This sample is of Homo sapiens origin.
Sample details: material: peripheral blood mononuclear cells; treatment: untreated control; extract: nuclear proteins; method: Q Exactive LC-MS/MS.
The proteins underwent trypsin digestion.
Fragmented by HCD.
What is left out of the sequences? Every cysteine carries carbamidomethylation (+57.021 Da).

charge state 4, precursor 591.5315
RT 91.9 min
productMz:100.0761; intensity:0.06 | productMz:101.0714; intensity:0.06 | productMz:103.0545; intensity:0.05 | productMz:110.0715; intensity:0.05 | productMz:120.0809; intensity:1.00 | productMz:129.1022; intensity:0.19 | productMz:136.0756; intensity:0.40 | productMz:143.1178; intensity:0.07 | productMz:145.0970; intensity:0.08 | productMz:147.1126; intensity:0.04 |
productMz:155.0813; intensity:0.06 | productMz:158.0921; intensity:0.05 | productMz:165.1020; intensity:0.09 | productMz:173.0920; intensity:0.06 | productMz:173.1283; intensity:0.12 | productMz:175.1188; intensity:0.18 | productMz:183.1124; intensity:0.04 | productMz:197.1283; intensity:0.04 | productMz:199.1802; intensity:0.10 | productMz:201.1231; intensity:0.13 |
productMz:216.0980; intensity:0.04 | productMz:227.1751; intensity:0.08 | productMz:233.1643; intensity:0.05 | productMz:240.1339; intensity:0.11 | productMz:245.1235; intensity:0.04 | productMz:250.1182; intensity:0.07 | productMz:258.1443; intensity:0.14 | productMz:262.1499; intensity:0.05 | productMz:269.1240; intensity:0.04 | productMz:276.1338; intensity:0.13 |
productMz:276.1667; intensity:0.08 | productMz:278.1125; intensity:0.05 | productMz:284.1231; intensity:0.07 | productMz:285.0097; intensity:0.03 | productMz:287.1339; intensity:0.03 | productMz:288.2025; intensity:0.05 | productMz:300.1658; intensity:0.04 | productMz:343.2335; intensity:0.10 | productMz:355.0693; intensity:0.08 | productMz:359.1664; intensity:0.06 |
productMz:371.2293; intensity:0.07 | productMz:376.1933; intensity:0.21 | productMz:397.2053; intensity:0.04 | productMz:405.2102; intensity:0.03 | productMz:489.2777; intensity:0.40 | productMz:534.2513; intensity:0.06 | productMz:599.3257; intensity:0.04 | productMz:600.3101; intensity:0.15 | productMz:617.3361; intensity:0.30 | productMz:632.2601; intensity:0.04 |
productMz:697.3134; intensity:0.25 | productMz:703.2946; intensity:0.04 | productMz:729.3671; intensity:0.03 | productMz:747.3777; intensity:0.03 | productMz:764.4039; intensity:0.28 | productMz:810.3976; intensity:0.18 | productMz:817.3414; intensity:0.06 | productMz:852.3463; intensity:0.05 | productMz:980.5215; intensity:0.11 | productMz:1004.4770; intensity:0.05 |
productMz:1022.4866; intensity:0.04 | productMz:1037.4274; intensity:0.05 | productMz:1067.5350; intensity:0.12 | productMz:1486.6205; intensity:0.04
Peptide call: ATNYNAGDRSTDYGIFQINSR, 0.90
Molecular formula: C100H151N31O36
Protein: Lysozyme C (LYZ, P61626)
Protein positions: 60-80
Species: Homo sapiens
Neutral mass: 2362.097 Da
Stretches of unproven order: A1-T2, Y4-G14
Peak annotations:
productMz:100.0761; intensity:0.06; id:? | productMz:101.0714; intensity:0.06; id:imm(Q) | productMz:103.0545; intensity:0.05; id:? | productMz:110.0715; intensity:0.05; id:? | productMz:120.0809; intensity:1.00; id:imm(F) | productMz:129.1022; intensity:0.19; id:? | productMz:136.0756; intensity:0.40; id:imm(Y) | productMz:143.1178; intensity:0.07; id:? | productMz:145.0970; intensity:0.08; id:a2 | productMz:147.1126; intensity:0.04; id:? |
productMz:155.0813; intensity:0.06; id:b2-H2O | productMz:158.0921; intensity:0.05; id:y1-NH3 | productMz:165.1020; intensity:0.09; id:? | productMz:173.0920; intensity:0.06; id:b2 | productMz:173.1283; intensity:0.12; id:? | productMz:175.1188; intensity:0.18; id:y1 | productMz:183.1124; intensity:0.04; id:? | productMz:197.1283; intensity:0.04; id:? | productMz:199.1802; intensity:0.10; id:? | productMz:201.1231; intensity:0.13; id:? |
productMz:216.0980; intensity:0.04; id:int TN | productMz:227.1751; intensity:0.08; id:? | productMz:233.1643; intensity:0.05; id:? | productMz:240.1339; intensity:0.11; id:? | productMz:245.1235; intensity:0.04; id:y2-NH3 | productMz:250.1182; intensity:0.07; id:int NY-CO | productMz:258.1443; intensity:0.14; id:? | productMz:262.1499; intensity:0.05; id:y2 | productMz:269.1240; intensity:0.04; id:b3-H2O | productMz:276.1338; intensity:0.13; id:int FQ |
productMz:276.1667; intensity:0.08; id:? | productMz:278.1125; intensity:0.05; id:int NY | productMz:284.1231; intensity:0.07; id:? | productMz:285.0097; intensity:0.03; id:? | productMz:287.1339; intensity:0.03; id:b3 | productMz:288.2025; intensity:0.05; id:? | productMz:300.1658; intensity:0.04; id:y5-H2O++ | productMz:343.2335; intensity:0.10; id:? | productMz:355.0693; intensity:0.08; id:? | productMz:359.1664; intensity:0.06; id:y3-NH3 |
productMz:371.2293; intensity:0.07; id:? | productMz:376.1933; intensity:0.21; id:y3 | productMz:397.2053; intensity:0.04; id:? | productMz:405.2102; intensity:0.03; id:? | productMz:489.2777; intensity:0.40; id:y4 | productMz:534.2513; intensity:0.06; id:? | productMz:599.3257; intensity:0.04; id:y5-H2O | productMz:600.3101; intensity:0.15; id:y5-NH3 | productMz:617.3361; intensity:0.30; id:y5 | productMz:632.2601; intensity:0.04; id:? |
productMz:697.3134; intensity:0.25; id:? | productMz:703.2946; intensity:0.04; id:? | productMz:729.3671; intensity:0.03; id:? | productMz:747.3777; intensity:0.03; id:y6-NH3 | productMz:764.4039; intensity:0.28; id:y6 | productMz:810.3976; intensity:0.18; id:? | productMz:817.3414; intensity:0.06; id:? | productMz:852.3463; intensity:0.05; id:? | productMz:980.5215; intensity:0.11; id:? | productMz:1004.4770; intensity:0.05; id:? |
productMz:1022.4866; intensity:0.04; id:? | productMz:1037.4274; intensity:0.05; id:? | productMz:1067.5350; intensity:0.12; id:? | productMz:1486.6205; intensity:0.04; id:b14